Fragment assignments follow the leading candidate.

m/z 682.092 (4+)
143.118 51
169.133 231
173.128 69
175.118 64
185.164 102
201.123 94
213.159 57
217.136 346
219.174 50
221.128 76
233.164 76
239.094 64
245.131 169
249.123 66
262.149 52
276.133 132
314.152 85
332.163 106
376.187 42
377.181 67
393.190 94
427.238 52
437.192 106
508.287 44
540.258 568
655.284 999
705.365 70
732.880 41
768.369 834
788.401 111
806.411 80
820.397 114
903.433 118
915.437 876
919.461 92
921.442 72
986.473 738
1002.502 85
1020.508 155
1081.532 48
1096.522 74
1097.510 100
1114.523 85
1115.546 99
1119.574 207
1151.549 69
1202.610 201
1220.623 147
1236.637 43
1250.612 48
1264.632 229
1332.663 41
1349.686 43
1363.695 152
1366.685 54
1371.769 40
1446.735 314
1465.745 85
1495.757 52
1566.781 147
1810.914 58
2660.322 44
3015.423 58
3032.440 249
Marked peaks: 175.12 is y1 +R, 262.15 is y2 +S, 393.19 is y3 +M, 540.26 is y4 +F, 655.28 is y5 +D, 768.37 is y6 +I, 915.44 is y7 +F, 986.47 is y8 +A, 1114.52 is y9 +Q, 245.13 is b2 +IM, 332.16 is b3 +S, 1151.55 is b11, 1264.63 is b12 +L, 1363.70 is b13 +V, 732.88 is b14^2 +T, 806.41 is b15^2 +F, 1810.91 is b17 +QA, 1096.52 is y9-H2O, 1097.51 is y9-NH3, 919.46 is y16-H2O^2, 314.15 is b3-H2O, 427.24 is b4-H2O, 1446.74 is b14-H2O, 217.14 is a2, 1236.64 is a12, 173.13 is int. SL-CO, 185.16 is int. LV-CO, 201.12 is int. SL, 213.16 is int. LV, 221.13 is int. TF-CO, 249.12 is int. TF, 276.13 is int. FQ, 376.19 is int. FID, 377.18 is int. TFQ
Ranking:
1. IMSLVDPNHSGLVTFQAFIDFMSR 0.99
Calculated monoisotopic mass: 2724.3404 Da
Bonds covered: 15 of 23
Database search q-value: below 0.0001
Protein's organism: Homo sapiens
Measured neutral mass: 2724.339 Da

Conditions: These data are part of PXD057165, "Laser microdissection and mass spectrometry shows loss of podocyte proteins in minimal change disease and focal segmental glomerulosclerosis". Species sampled: Homo sapiens. Recorded for this sample: material: kidney glomeruli (laser-microdissected, FFPE biopsy); clinical group: membranous nephropathy. Protein digestion was performed with trypsin. Recorded on Q Exactive.